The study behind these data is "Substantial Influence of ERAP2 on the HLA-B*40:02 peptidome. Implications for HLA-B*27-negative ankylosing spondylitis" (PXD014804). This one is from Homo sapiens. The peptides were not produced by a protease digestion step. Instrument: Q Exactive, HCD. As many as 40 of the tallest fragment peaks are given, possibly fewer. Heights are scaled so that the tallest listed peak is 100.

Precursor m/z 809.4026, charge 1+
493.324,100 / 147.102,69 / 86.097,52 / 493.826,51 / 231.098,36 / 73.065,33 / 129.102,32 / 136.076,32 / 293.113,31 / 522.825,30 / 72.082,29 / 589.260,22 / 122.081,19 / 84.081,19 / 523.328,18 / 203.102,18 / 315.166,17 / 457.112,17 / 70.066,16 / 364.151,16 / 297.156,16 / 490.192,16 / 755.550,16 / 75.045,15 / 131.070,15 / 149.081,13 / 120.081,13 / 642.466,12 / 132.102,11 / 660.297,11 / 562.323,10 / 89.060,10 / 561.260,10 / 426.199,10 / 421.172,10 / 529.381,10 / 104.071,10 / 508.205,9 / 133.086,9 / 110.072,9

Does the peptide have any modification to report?
Modifications to report: none.

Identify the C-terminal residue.
L/I, leucine or isoleucine.

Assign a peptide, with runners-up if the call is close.
YEAGSVAL
Probability correct: 99%

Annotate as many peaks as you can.
* 86.10 = imm L/I
* 136.08 = imm Y
* 293.11 = b2
* 72.08 = imm V
* 589.26 = b6-H2O
* 315.17 = internal AGSV
* 364.15 = b3
* 490.19 = b5-H2O
* 132.10 = y1
* 660.30 = b7-H2O
* 421.17 = b4
* 508.21 = b5

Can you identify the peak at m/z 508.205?
The annotation at m/z 508.205 is b5, which stands for the first 5 residues (YEAGS), charge 1+.

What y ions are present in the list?
y1.

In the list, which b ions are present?
b2, b3, b4 and b5.

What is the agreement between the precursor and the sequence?
Against the calculated m/z of 809.4040, the error is -1.7 ppm.